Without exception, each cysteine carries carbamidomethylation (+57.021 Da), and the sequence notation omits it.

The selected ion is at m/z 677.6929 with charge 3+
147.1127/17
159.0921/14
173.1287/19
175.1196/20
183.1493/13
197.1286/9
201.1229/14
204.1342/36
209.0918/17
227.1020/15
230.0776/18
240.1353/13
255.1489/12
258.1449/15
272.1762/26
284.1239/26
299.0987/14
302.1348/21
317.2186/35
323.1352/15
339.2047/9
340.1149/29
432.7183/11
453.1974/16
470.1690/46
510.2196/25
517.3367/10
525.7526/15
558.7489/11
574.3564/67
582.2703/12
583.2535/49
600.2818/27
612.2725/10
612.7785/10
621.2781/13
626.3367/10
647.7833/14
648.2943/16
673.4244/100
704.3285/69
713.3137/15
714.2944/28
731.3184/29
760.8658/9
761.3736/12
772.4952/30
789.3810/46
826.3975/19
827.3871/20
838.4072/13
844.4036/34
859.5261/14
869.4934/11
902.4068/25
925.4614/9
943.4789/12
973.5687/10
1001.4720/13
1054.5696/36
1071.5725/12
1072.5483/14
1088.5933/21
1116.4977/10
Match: QPGGM[Oxidation]LMLVDNSVVGSIIGK
Reliability: 99%
Modifications: oxidation on M5; Chemical formula: C87H151N23O28S2; Explained intensity: 56%; Bonds covered: 13 of 19; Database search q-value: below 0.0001; Organism: Ectocarpus siliculosus; Precursor neutral mass: 2030.057 Da; Stretches of unproven order: Q1-L6, S16-I17
Peak assignments:
147.1127/17 [y1]
159.0921/14 [unassigned]
173.1287/19 [int SI-CO]
175.1196/20 [unassigned]
183.1493/13 [unassigned]
197.1286/9 [unassigned]
201.1229/14 [int SI]
204.1342/36 [y2]
209.0918/17 [b2-NH3]
227.1020/15 [unassigned]
230.0776/18 [int DN]
240.1353/13 [int GSI-H2O]
255.1489/12 [a3]
258.1449/15 [int GSI]
272.1762/26 [unassigned]
284.1239/26 [unassigned]
299.0987/14 [unassigned]
302.1348/21 [unassigned]
317.2186/35 [y3]
323.1352/15 [b4-NH3]
339.2047/9 [unassigned]
340.1149/29 [unassigned]
432.7183/11 [unassigned]
453.1974/16 [unassigned]
470.1690/46 [b5-NH3]
510.2196/25 [unassigned]
517.3367/10 [y5]
525.7526/15 [unassigned]
558.7489/11 [unassigned]
574.3564/67 [y6]
582.2703/12 [b6-H2O]
583.2535/49 [b6-NH3]
600.2818/27 [b6]
612.2725/10 [unassigned]
612.7785/10 [unassigned]
621.2781/13 [unassigned]
626.3367/10 [unassigned]
647.7833/14 [unassigned]
648.2943/16 [unassigned]
673.4244/100 [y7]
704.3285/69 [unassigned]
713.3137/15 [b7-H2O]
714.2944/28 [b7-NH3]
731.3184/29 [b7]
760.8658/9 [unassigned]
761.3736/12 [unassigned]
772.4952/30 [y8]
789.3810/46 [unassigned]
826.3975/19 [b8-H2O]
827.3871/20 [b8-NH3]
838.4072/13 [unassigned]
844.4036/34 [b8]
859.5261/14 [y9]
869.4934/11 [unassigned]
902.4068/25 [unassigned]
925.4614/9 [b9-H2O]
943.4789/12 [b9]
973.5687/10 [y10]
1001.4720/13 [unassigned]
1054.5696/36 [unassigned]
1071.5725/12 [y11-NH3]
1072.5483/14 [unassigned]
1088.5933/21 [y11]
1116.4977/10 [unassigned]

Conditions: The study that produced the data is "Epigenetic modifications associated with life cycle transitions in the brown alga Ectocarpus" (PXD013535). Organism(s): Ectocarpus siliculosus. Recorded for this sample: strain: Ec32; material: histones from isolated nuclei; extract: acid-extracted histones, SDS-PAGE gel band, protease digest. Proteins were digested with trypsin. Instrument = Q Exactive HF-X; fragmentation = HCD.